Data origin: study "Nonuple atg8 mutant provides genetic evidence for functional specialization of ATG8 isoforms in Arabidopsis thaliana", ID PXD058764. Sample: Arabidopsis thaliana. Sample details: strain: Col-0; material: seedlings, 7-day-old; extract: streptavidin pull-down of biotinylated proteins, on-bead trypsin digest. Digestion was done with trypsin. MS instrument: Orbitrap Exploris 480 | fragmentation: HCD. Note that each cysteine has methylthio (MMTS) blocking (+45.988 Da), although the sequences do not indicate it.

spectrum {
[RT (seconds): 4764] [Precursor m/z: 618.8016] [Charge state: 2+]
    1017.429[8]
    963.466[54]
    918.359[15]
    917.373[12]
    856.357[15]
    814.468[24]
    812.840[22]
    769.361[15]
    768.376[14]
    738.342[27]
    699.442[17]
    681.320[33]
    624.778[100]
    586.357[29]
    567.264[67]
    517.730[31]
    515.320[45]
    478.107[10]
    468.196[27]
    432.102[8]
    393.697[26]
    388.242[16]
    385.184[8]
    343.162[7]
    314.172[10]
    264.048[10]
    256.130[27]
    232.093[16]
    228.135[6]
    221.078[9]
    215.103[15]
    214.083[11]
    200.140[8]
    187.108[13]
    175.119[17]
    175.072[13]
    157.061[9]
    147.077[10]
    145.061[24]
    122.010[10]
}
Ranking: {"SSVCDIAPTGLK": "confident"}
Modifications: only the fixed ones
Precursor mass error: -0.3 ppm
Intensity explained: 27%
Backbone bonds with an ion: 6 of 11
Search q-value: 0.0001
Order taken from the database: P8-K12
Explained peaks: 147.08 is a2, 157.06 is b2-H2O, 175.07 is b2, 256.13 is b3-H2O, 515.32 is y5, 586.36 is y6, 699.44 is y7, 814.47 is y8, 963.47 is y9